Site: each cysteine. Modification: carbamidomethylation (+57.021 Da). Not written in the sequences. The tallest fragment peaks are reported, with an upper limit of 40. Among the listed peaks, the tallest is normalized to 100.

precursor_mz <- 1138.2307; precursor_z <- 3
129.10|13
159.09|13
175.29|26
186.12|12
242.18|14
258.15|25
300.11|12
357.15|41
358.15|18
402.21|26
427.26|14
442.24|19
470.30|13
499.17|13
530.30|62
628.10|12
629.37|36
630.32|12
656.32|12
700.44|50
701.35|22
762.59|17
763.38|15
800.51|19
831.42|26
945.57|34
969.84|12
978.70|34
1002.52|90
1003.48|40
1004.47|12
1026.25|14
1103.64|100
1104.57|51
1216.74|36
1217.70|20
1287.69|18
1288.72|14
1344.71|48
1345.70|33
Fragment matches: {"175.29": "y1", "402.21": "y3", "530.30": "y4", "629.37": "y5", "700.44": "y6", "831.42": "y7", "945.57": "y8", "1002.52": "y9", "1103.64": "y10", "1216.74": "y11", "1287.69": "y12", "1344.71": "y13", "129.10": "b2", "258.15": "b3", "357.15": "b4", "470.30": "b5", "656.32": "b6", "978.70": "b17++", "1026.25": "b18-H2O++", "442.24": "a5", "159.09": "immonium W", "630.32": "y5 M+1", "701.35": "y6 M+1", "1003.48": "y9 M+1", "1104.57": "y10 M+1", "1217.70": "y11 M+1", "1288.72": "y12 M+1", "1345.70": "y13 M+1"}
Best hit: GAEVLWEQLHDMDFVNALGALTGNMAVQQVR
Conf.: 99%
Lower-ranked matches: none
Mods: none; Cleavages seen: 18 of 30; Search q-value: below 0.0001; Protein: Isocitrate lyase (icl, I7G4E1); Residues: 52-82; Stretches of unproven order: G1-A2, E7-A17, Q29-V30

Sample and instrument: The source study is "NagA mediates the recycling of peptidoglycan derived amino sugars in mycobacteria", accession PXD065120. Origin (species): Mycolicibacterium smegmatis. Sample conditions: material: whole cells; medium: Middlebrook 7H9; time: mid-exponential phase (OD600 0.8); genotype: wild type. The digest was prepared with trypsin. Instrument = Orbitrap Fusion. Fragment tolerance: 0.5 m/z.